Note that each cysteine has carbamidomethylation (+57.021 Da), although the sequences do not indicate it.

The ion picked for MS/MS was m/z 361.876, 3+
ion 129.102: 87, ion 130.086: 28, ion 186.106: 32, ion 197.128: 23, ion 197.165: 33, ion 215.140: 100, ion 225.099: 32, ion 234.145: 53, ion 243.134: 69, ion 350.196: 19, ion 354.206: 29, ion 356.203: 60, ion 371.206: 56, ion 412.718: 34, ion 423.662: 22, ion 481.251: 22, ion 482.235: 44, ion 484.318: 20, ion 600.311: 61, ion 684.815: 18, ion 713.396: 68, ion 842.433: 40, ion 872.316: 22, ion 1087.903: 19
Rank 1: KLEITQHSK [0.50] / KIEITQHSK [0.50]
These differ only by I and L, which have the same mass.
Precursor neutral mass: 1082.606 Da
Labelled peaks for the leading candidate:
| m/z | ion |
|---|---|
| 129.102 | y1-H2O |
| 130.086 | y1-NH3 |
| 186.106 | y3++ |
| 197.128 | internal IT-H2O |
| 215.140 | internal IT |
| 225.099 | internal HS |
| 234.145 | y2 |
| 243.134 | internal LE |
| 354.206 | b3-NH3 |
| 356.203 | precursor-NH3+++ |
| 371.206 | y3 |
| 412.718 | y7-H2O++ |
| 481.251 | y4-H2O |
| 482.235 | y4-NH3 |
| 484.318 | b4 |
| 600.311 | y5 |
| 713.396 | y6 |
| 842.433 | y7 |

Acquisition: Organisms in this study: Ramazzottius varieornatus and Hypsibius exemplaris. Experimental condition: material: storage cells; treatment: starved 48 h. enzyme=trypsin. Spectra were recorded on Orbitrap Exploris 480 using HCD fragmentation.